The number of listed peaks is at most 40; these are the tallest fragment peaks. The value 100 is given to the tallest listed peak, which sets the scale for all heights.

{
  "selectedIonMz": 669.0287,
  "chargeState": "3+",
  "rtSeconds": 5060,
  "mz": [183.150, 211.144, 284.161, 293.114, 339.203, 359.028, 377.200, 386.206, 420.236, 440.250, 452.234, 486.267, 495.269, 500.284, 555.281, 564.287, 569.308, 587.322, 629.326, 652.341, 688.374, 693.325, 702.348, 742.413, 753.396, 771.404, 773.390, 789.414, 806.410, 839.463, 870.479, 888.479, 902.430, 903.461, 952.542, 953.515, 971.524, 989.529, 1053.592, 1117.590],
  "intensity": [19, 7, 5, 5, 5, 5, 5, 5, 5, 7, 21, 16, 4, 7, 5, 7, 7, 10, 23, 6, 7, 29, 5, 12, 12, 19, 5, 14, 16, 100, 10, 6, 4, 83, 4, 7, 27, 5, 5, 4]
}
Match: TPAGLFTTVTLPIEEIM(+15.99)R
Confidence: confident, 98%
Alternative assignments: none close
Mods: oxidation on M17
Chemical formula: C90H149N21O28S
Calculated monoisotopic mass: 2004.0602 Da
Precursor error: +2.0 ppm
Matched intensity: 84%
Bonds covered: 10 of 17
Organism: Segatella baroniae
Precursor neutral mass: 2004.064 Da
Residues whose order the peaks leave open: T1-L5, E15-R18
Marked peaks:
m/z 183.150: LP-CO internal
m/z 211.144: LP internal
m/z 339.203: PAGL internal
m/z 420.236: y7-CH4SO++
m/z 440.250: b5+
m/z 452.234: y7++
m/z 500.284: y4-CH4SO+
m/z 564.287: y4+
m/z 569.308: b6-H2O+
m/z 587.322: b6+
m/z 629.326: y5-CH4SO+
m/z 688.374: b7+
m/z 693.325: y5+
m/z 742.413: y6-CH4SO+
m/z 771.404: b8-H2O+
m/z 789.414: b8+
m/z 806.410: y6+
m/z 839.463: y7-CH4SO+
m/z 870.479: b9-H2O+
m/z 888.479: b9+
m/z 903.461: y7+
m/z 952.542: y8-CH4SO+
m/z 971.524: b10-H2O+
m/z 989.529: b10+
m/z 1053.592: y9-CH4SO+
m/z 1117.590: y9+

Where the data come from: Source species: Segatella baroniae B14. The peptides result from digestion with trypsin. Acquired on Q Exactive HF with HCD.